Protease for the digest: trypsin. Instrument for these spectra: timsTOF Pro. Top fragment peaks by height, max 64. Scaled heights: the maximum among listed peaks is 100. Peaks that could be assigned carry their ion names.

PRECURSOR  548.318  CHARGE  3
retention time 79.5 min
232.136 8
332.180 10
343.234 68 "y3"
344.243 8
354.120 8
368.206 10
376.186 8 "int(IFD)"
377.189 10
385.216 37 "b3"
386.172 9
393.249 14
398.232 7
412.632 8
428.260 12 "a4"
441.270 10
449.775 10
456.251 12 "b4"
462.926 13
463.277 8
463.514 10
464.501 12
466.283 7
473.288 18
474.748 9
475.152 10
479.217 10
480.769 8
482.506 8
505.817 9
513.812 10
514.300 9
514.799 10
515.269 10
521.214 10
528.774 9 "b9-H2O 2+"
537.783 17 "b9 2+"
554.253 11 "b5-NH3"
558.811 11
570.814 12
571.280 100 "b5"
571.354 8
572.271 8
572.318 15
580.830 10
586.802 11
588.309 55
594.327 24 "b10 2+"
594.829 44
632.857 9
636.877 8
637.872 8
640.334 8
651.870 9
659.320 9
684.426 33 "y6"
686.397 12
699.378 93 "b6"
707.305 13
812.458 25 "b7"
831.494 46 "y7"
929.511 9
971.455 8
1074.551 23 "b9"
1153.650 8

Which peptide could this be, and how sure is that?
1) RLDADKIFDLLPVK [0.99]

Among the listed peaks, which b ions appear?
b3, b4, b5, b6, b7, b9 and b10.

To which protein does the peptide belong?
Alpha-2-macroglobulin-like (A0A8K9X590, Oncorhynchus mykiss), residues 617 to 630 (shared; other genes: 28).

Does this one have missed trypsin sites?
2 (after R1 and K6).